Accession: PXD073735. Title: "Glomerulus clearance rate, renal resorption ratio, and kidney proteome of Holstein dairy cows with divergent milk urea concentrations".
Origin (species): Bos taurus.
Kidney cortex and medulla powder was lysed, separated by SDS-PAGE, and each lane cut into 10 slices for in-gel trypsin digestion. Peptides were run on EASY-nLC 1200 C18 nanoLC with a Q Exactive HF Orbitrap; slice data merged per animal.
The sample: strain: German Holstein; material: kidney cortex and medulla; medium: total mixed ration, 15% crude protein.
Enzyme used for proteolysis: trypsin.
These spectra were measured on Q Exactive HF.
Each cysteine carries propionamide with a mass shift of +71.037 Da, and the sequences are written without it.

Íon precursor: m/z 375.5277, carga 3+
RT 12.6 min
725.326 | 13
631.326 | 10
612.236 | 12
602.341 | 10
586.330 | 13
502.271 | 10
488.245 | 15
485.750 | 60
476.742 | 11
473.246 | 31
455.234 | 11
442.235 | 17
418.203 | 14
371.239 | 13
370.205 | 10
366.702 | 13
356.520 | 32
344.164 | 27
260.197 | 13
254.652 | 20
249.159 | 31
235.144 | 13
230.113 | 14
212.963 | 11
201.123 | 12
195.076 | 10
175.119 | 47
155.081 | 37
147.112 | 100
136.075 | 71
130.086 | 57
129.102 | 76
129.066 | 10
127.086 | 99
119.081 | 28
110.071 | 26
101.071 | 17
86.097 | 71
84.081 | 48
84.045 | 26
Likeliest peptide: GPSGSHQDLVK
Certainty: firm
PTMs: none | Formula: C47H77N15O17 | Bond coverage: 6 of 10 | Protein: Fatty acid synthase (FASN, Q71SP7) | Neutral mass: 1123.561 Da | Order taken from the database: G4-S5, Q7-V10
Ions assigned: [(84.045, "immonium Q-NH3"), (84.081, "immonium K-NH3"), (86.097, "immonium L/I"), (101.071, "immonium Q"), (110.071, "immonium H"), (127.086, "a2"), (129.102, "y1-H2O"), (130.086, "y1-NH3"), (147.112, "y1"), (155.081, "b2"), (356.520, "y10+++"), (370.205, "y6++"), (442.235, "y8++"), (476.742, "y9-H2O++"), (485.750, "y9++"), (602.341, "y5")]